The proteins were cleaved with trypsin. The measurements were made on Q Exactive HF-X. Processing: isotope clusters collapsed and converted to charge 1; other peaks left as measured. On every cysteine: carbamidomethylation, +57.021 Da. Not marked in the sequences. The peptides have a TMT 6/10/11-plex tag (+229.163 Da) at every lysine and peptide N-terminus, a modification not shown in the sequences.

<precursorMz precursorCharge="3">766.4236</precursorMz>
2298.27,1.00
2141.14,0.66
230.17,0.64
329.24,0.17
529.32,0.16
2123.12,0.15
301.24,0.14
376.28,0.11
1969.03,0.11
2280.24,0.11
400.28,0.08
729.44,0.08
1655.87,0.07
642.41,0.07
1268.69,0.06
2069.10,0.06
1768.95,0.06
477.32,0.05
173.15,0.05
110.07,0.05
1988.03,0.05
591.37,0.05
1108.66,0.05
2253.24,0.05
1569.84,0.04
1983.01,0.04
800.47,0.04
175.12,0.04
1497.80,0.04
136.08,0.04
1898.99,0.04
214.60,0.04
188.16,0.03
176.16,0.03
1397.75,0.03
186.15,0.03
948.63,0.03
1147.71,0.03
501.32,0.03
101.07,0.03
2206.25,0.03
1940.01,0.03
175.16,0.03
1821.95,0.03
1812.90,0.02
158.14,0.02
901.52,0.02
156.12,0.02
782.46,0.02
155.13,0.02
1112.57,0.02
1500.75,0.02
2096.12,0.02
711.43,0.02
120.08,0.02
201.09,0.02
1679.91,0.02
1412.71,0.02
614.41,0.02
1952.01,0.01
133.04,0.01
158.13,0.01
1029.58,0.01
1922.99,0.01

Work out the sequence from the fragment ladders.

Neutral precursor mass: 2296.249 Da, from m/z 766.4236 at charge 3+.

With water plus a proton (19.018) as the starting point, the y ladder from the C-terminus reads:
y1 376.28: +357.26 = K(+229.16)
y2 477.32: +101.04 = T
y3 591.37: +114.05 = N
y4 948.63: +357.26 = K(+229.16)
y5 1108.66: +160.03 = C(+57.02)
y6 1268.69: +160.03 = C(+57.02)
y8 1497.80: +229.11 = a gap consistent with Q + T
y10 1655.87: +158.07 = a gap consistent with A + S, or G + T
y11 1768.95: +113.08 = L/I
y13 1969.03: +200.08 = a gap consistent with A + E
Taking the last y ion from MH+ leaves 328.23 = V with the terminal +229.16

Starting from a proton (1.007), the b series reads from the N-terminus:
b1 329.24: +328.23 = V with the terminal +229.16
b2 400.28: +71.04 = A
b3 529.32: +129.04 = E
b4 642.41: +113.09 = L/I
b5 729.44: +87.03 = S
b6 800.47: +71.03 = A
b7 901.52: +101.05 = T
b8 1029.58: +128.06 = Q

The assignment is VAELSATQCCKNTK, and calculation gives its mass as 2296.249 Da. Telling L from I takes more than these masses.

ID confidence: 0.99
Peak labels: 101.07 Imm-Q, 133.04 Imm-C(cam), 230.17 tag ion, 301.24 a1, 329.24 b1, 376.28 y1, 400.28 b2, 477.32 y2, 501.32 a3, 529.32 b3, 591.37 y3, 614.41 a4, 642.41 b4, 711.43 b5-H2O, 729.44 b5, 782.46 b6-H2O, 800.47 b6, 901.52 b7, 948.63 y4, 1029.58 b8, 1108.66 y5, 1268.69 y6, 1497.80 y8, 1655.87 y10, 1768.95 y11, 1952.01 y13-NH3, 1969.03 y13